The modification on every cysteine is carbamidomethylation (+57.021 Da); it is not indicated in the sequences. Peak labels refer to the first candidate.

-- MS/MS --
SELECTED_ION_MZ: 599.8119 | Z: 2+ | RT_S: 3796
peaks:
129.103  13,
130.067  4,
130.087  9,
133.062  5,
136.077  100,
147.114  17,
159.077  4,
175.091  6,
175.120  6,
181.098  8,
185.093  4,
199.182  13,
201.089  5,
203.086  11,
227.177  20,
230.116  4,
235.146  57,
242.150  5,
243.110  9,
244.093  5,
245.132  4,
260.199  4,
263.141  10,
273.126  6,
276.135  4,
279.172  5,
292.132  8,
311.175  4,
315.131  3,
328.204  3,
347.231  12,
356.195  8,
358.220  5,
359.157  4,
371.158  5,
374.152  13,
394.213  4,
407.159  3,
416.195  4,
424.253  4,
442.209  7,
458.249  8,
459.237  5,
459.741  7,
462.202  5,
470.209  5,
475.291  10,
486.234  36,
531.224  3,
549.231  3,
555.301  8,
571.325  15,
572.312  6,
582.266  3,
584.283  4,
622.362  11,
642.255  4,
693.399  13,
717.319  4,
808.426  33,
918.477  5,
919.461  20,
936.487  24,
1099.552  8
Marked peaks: 129.103 [y1-H2O]; 130.087 [y1-NH3]; 136.077 [immonium Y]; 147.114 [y1]; 235.146 [a2]; 244.093 [int QD]; 245.132 [b2-H2O]; 260.199 [y2]; 263.141 [b2]; 276.135 [int FQ]; 292.132 [int YQ]; 315.131 [int QDA]; 347.231 [y3]; 407.159 [int YQD]; 459.741 [y8-H2O++]; 462.202 [int QDAF]; 475.291 [y4]; 622.362 [y5]; 693.399 [y6]; 808.426 [y7]; 918.477 [y8-H2O]; 919.461 [y8-NH3]; 936.487 [y8]; 1099.552 [y9]
Ranking:
* VYQDAFQSIK (99%)
Formula: C55H83N13O17
Calculated monoisotopic mass: 1197.6030 Da
Explained intensity: 58%
Backbone bonds with an ion: 9 of 9
Residues whose order the peaks leave open: none

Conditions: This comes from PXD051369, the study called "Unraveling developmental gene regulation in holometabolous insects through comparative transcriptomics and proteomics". The sample was prepared from Bombyx mori. Conditions of this sample: material: whole animal; time: egg, freshly laid (white); stage: egg. Protein digestion was performed with trypsin. The peptide ions were fragmented by HCD; the mass spectrometer was Orbitrap Exploris 480.